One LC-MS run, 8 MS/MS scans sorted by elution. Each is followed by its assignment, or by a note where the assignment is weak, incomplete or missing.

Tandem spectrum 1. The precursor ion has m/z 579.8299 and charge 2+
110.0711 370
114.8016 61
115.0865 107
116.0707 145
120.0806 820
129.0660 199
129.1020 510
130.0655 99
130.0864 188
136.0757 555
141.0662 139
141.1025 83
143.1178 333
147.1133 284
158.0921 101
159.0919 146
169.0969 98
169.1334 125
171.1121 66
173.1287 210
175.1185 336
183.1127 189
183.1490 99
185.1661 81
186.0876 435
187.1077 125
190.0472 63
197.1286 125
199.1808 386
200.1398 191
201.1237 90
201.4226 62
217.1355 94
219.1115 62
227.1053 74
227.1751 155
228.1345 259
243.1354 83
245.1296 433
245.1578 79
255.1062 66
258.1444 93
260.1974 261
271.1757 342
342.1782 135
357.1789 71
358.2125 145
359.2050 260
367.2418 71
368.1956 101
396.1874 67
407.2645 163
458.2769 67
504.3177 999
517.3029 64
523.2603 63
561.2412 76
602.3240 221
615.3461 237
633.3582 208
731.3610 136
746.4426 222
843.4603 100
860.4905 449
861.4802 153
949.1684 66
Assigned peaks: 120.08 = imm(F), 129.07 = b2, 129.10 = y1-H2O, 130.09 = y1-NH3, 147.11 = y1, 158.09 = a3, 186.09 = b3, 228.13 = internal-GGL, 260.20 = y2, 342.18 = internal-GGLN, 357.18 = internal-NLE, 358.21 = internal-PFL, 396.19 = b5-NH3, 407.26 = y3, 504.32 = y4, 615.35 = y5-H2O, 633.36 = y5, 746.44 = y6, 843.46 = y7-NH3, 860.49 = y7
Leading candidate: AGGLNLEPFLK
Confidence in the match: high
Mods: none; Share of listed intensity explained: 45%; Taxon: Homo sapiens; Measured neutral mass: 1157.645 Da

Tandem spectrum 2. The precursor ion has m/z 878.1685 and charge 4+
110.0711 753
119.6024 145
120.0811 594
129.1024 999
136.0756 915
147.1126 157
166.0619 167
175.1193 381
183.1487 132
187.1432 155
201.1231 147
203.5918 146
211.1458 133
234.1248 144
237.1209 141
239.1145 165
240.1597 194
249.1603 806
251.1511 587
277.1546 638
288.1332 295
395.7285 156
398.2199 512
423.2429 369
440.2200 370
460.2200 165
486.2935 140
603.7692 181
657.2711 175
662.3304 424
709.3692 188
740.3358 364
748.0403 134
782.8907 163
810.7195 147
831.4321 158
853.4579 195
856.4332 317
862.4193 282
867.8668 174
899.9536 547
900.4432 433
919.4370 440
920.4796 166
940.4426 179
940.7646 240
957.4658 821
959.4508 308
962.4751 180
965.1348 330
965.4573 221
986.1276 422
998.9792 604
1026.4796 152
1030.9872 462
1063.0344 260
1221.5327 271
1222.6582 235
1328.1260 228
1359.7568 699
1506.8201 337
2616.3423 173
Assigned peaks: 110.07 = imm(H), 120.08 = imm(F), 136.08 = imm(Y), 175.12 = y1, 201.12 = internal-VT, 239.11 = internal-HT, 249.16 = a2, 251.15 = internal-IH, 277.15 = b2, 423.24 = y7 2+, 440.22 = b3, 709.37 = y12-H2O 2+, 782.89 = y13 2+, 856.43 = y14 2+, 899.95 = y15 2+, 940.44 = y24 3+, 957.47 = y16 2+, 986.13 = y25 3+, 998.98 = y17-CH4SO 2+, 1030.99 = y17 2+, 1221.53 = b10
Leading candidate: IYYIHTADDEVKM(ox)DSFEFQVTDGRNPVFR at M+1
Confidence in the match: fairly high
Mods: oxidation on M13; Share of listed intensity explained: 48%; Taxon: Homo sapiens; Measured neutral mass: 3508.645 Da (M+1 peak)

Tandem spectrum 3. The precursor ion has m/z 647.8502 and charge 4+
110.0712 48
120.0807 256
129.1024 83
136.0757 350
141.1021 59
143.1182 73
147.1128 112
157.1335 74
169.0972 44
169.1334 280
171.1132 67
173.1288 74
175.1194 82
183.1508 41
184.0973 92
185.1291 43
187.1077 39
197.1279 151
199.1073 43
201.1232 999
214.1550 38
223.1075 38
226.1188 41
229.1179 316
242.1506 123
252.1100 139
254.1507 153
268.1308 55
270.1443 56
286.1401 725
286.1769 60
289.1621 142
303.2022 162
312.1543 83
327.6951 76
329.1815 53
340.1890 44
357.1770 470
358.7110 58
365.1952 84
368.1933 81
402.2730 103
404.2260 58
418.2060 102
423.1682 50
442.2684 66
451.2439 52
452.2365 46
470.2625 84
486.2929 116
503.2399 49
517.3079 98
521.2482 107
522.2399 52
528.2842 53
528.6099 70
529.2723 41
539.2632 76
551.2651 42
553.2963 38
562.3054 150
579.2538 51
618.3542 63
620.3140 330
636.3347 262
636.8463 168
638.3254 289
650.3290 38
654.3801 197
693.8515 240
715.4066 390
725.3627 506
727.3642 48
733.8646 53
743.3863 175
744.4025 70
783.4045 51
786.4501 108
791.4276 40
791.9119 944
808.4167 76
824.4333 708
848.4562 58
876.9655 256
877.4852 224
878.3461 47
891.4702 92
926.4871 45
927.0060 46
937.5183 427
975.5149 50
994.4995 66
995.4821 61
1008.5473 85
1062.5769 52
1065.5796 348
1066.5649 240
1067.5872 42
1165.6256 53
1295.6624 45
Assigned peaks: 110.07 = imm(H), 175.12 = y1, 252.11 = b2, 254.15 = internal-PVG, 289.16 = y2, 312.15 = internal-PVD, 357.18 = internal-DLQ, 365.20 = b3, 368.19 = b7 2+, 418.21 = y3, 451.24 = y7 2+, 521.25 = b5-H2O, 528.28 = y13 3+, 539.26 = b5, 553.30 = internal-PVDLQ, 620.31 = b6-H2O, 636.33 = y10 2+, 638.33 = b6, 693.85 = y11 2+, 743.39 = y12 2+, 783.40 = y13-NH3 2+, 791.91 = y13 2+, 848.46 = y14 2+, 876.97 = y15 2+, 891.47 = b9
Leading candidate: NHLSSVPVGLPVDLQELRVDENR at M+2
Confidence in the match: high
Mods: none; Share of listed intensity explained: 30%; Taxon: Homo sapiens; Measured neutral mass: 2587.372 Da (M+2 peak)

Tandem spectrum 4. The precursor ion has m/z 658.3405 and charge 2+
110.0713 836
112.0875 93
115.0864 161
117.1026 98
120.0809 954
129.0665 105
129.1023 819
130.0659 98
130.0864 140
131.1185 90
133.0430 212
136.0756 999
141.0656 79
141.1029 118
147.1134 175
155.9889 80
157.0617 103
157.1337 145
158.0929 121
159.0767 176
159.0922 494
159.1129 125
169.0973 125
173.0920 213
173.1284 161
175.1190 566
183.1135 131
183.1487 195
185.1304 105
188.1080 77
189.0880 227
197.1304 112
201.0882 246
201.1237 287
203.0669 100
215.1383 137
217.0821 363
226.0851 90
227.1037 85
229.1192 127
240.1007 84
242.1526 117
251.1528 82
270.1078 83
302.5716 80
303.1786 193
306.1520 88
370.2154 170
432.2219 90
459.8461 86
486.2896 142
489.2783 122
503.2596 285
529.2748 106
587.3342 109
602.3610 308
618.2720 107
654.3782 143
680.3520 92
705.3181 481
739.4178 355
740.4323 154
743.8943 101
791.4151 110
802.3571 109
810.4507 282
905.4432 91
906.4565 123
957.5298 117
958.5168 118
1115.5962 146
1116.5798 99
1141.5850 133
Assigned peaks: 110.07 = imm(H), 112.09 = imm(R-NH3), 120.08 = imm(F), 158.09 = y1-NH3, 173.09 = a2, 175.12 = y1, 201.09 = b2, 240.10 = b3-H2O, 370.22 = y6 2+, 489.28 = y4, 602.36 = y5, 739.42 = y6, 810.45 = y7, 957.53 = y8, 1115.60 = y10, 1141.59 = b11
Leading candidate: AEGTFAHLSNLR
Confidence in the match: high
Mods: none; Share of listed intensity explained: 33%; Taxon: Homo sapiens; Measured neutral mass: 1314.666 Da

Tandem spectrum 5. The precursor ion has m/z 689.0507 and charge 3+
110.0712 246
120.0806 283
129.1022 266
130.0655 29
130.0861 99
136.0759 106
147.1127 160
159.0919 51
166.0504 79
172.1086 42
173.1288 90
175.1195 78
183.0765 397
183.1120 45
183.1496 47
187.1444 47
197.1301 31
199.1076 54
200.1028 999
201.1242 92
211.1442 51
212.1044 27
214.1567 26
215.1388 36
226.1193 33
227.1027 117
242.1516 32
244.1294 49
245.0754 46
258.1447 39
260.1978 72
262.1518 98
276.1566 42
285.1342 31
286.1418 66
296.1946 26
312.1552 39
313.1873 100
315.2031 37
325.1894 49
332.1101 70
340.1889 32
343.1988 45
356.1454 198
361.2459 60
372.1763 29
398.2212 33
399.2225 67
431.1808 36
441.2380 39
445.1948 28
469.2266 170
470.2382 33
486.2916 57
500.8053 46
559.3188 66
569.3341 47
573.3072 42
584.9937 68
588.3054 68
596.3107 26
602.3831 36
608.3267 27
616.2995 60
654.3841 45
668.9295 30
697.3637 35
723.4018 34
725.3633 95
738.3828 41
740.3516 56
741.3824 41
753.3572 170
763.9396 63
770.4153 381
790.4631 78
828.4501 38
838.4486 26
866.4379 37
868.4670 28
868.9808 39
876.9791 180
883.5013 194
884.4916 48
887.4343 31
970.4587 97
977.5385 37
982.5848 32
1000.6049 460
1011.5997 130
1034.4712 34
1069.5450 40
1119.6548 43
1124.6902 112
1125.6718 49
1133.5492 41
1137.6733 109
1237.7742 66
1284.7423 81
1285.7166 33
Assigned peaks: 110.07 = imm(H), 120.08 = imm(F), 129.10 = y1-H2O, 130.09 = y1-NH3, 147.11 = y1, 172.11 = a2, 173.13 = internal-SL-CO, 183.08 = b2-NH3, 183.11 = internal-SL-H2O, 183.15 = internal-LP-CO, 187.14 = internal-LT-CO, 197.13 = internal-LT-H2O, 199.11 = internal-PE-CO, 200.10 = b2, 201.12 = internal-SL, 211.14 = internal-LP, 214.16 = internal-QL-CO, 215.14 = internal-LT, 227.10 = internal-PE, 242.15 = internal-QL, 260.20 = y2, 285.13 = internal-FH, 313.19 = b3, 325.19 = internal-LQT-H2O, 340.19 = internal-LPE, 343.20 = internal-LQT, 356.15 = internal-PEE, 361.25 = y3, 372.18 = internal-EEL, 398.22 = internal-LFH, 399.22 = internal-PLTS, 469.23 = internal-LPEE, 500.81 = y9 2+, 569.33 = y10 2+, 602.38 = y5, 616.30 = internal-PEELF, 753.36 = internal-PEELFH, 763.94 = y13 2+, 790.46 = y7, 828.45 = y14 2+, 868.47 = y15-NH3 2+, 876.98 = y15 2+, 982.58 = y9-H2O, 1000.60 = y9, 1119.65 = y10-H2O, 1137.67 = y10, 1284.74 = y11
Leading candidate: AQLPEELFHPLTSLQTLK
Confidence in the match: high
Mods: none; Share of listed intensity explained: 63%; Taxon: Homo sapiens; Measured neutral mass: 2064.130 Da

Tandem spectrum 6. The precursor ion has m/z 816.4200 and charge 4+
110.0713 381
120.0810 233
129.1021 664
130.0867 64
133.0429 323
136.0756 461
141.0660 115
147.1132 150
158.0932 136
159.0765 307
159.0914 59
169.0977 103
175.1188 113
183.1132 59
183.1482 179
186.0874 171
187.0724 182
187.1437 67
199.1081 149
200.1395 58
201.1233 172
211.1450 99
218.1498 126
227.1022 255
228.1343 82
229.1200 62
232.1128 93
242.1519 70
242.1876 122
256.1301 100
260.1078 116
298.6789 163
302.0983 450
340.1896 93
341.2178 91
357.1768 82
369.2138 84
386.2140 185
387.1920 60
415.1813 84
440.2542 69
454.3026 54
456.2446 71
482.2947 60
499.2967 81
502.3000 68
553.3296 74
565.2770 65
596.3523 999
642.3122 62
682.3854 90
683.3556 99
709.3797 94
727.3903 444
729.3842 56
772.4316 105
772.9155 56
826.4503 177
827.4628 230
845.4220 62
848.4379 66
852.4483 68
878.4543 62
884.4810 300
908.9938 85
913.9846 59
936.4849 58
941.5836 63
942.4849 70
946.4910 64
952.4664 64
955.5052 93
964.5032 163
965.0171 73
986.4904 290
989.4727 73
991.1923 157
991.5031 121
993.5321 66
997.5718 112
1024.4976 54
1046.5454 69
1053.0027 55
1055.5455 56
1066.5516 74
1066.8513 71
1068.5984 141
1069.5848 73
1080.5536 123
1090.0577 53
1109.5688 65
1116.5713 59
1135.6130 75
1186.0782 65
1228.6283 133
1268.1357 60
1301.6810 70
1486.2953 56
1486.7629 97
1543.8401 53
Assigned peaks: 133.04 = imm(C(cam)), 136.08 = imm(Y), 158.09 = y1-NH3, 175.12 = y1, 183.15 = a2, 211.15 = b2, 256.13 = internal-PAS, 298.68 = y6 2+, 341.22 = a4, 369.21 = b4, 386.21 = y4, 454.30 = a5, 482.29 = b5, 499.30 = y5, 553.33 = b6, 596.35 = y6, 682.39 = b7, 727.39 = y7, 772.43 = b14 2+, 826.45 = y8, 878.45 = b16 2+, 913.98 = b17 2+, 946.49 = b9, 955.51 = b18-H2O 2+, 964.50 = b18 2+, 986.49 = y9, 1080.55 = b20-H2O 2+, 1109.57 = y20 2+, 1543.84 = b14
Leading candidate: LPASLAEYTVTQLRPN(deam)ATYSVC(cam)VMPLGPGR
Confidence in the match: medium
Alternative assignments: LPASLAEYTVTQ(deam)LRPNATYSVC(cam)VMPLGPGR - very low
Taxon: Homo sapiens; Measured neutral mass: 3261.651 Da

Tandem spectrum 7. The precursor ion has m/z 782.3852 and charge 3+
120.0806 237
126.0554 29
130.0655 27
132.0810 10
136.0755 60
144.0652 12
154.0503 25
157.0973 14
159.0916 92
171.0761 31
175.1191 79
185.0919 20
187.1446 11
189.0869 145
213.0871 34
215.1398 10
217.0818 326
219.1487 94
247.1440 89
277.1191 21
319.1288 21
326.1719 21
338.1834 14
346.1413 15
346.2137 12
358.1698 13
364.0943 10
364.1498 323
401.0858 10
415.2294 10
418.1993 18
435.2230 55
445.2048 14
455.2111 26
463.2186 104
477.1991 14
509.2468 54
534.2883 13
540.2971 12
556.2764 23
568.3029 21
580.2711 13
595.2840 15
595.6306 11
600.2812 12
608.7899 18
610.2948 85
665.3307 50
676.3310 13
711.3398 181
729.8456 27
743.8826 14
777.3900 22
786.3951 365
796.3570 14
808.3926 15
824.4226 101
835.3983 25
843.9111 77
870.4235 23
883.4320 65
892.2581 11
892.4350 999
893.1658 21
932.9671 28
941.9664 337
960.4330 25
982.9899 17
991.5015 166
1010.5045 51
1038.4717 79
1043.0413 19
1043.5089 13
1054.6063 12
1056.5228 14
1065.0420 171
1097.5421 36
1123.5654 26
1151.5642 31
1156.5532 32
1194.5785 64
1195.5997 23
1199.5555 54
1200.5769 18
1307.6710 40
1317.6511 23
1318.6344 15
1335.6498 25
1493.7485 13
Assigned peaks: 120.08 = imm(F), 136.08 = imm(Y), 157.10 = internal-PS-CO, 159.09 = imm(W), 175.12 = y1, 185.09 = internal-PS, 187.14 = internal-LT-CO, 189.09 = a2, 213.09 = internal-PD, 215.14 = internal-LT, 217.08 = b2, 219.15 = internal-FV-CO, 247.14 = internal-FV, 277.12 = internal-EF, 326.17 = internal-PDL, 338.18 = y2, 346.14 = b3-H2O, 346.21 = internal-FVV, 364.15 = b3, 435.22 = a4, 445.20 = b4-H2O, 463.22 = b4, 477.20 = internal-PDLE(na), 509.25 = y4, 610.29 = y5, 711.34 = y6, 729.85 = y12 2+, 777.39 = y13-H2O 2+, 786.40 = y13 2+, 824.42 = y7, 835.40 = y14-NH3 2+, 843.91 = y14 2+, 883.43 = y15-H2O 2+, 892.44 = y15 2+, 932.97 = y16-H2O 2+, 941.97 = y16 2+, 982.99 = y17-NH3 2+, 991.50 = y17 2+, 1010.50 = y8, 1038.47 = b9, 1056.52 = y18-NH3 2+, 1065.04 = y18 2+, 1097.54 = y9, 1123.57 = a10, 1151.56 = b10, 1194.58 = y10, 1307.67 = y11, 1317.65 = b12-H2O, 1335.65 = b12
Leading candidate: SEFVVPDLELPSWLTTGNYR and a sodium ion in place of a proton (+21.982 Da), position not fixed by the fragments
Confidence in the match: fairly high
Taxon: Homo sapiens; Measured neutral mass: 2344.134 Da

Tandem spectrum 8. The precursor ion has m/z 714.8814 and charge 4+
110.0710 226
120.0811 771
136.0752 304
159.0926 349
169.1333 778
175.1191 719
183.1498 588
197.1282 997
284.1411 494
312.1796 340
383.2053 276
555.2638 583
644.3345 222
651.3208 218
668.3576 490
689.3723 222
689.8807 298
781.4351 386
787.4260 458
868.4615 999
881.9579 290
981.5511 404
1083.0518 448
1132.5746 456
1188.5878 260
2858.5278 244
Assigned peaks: no assignments
Leading candidate: no confident match
Measured neutral mass: 2855.496 Da

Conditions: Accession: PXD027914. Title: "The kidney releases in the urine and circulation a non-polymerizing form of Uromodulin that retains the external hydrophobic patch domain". The sample was taken from Homo sapiens. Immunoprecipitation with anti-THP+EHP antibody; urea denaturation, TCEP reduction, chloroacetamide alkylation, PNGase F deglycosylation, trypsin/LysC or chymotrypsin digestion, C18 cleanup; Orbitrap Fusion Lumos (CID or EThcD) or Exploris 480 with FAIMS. Sample details: material: urine; method: Orbitrap Exploris 480, FAIMS 3 compensation voltages, 180 min gradient. Protease used: trypsin. The method of fragmentation was HCD.